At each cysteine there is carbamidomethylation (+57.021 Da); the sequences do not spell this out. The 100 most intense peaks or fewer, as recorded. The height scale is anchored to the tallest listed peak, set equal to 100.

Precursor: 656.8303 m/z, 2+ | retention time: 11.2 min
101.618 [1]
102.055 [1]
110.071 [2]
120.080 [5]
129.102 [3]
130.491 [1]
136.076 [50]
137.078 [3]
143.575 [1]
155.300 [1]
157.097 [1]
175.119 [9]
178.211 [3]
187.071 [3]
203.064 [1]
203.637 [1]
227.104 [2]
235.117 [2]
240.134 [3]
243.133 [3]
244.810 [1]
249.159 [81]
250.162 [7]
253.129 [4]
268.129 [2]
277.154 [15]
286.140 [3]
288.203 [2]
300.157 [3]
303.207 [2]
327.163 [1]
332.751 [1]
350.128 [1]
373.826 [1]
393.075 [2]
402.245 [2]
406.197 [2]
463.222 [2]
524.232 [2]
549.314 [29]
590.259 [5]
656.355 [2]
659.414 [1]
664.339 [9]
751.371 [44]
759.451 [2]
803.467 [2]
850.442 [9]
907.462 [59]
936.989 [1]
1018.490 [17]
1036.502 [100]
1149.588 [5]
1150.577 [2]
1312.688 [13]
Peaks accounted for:
y9 1036.502
a2 249.159
y8 907.462
imm. Y 136.076
y6 751.371
y4 549.314
y9-H2O 1018.490
b2 277.154
y5 664.339
y7 850.442
y1 175.119
a2 isotope 250.162
y10 1149.588
imm. F 120.080
int(IE) 243.133
imm. Y isotope 137.078
int(EG) 187.071
int(IEG) 300.157
int(GV-CO) 129.102
int(EGV) 286.140
b4 463.222
b3 406.197
y3 402.245
y2 288.203
int(EGV-H2O) 268.129
int(GV) 157.097
imm. E 102.055
Top candidate: YIEGVSDFNLR
Certainty: 99%
Precursor error: +0.1 ppm; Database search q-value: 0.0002

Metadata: Protein cleavage by trypsin. The spectra were recorded on Orbitrap Fusion Lumos.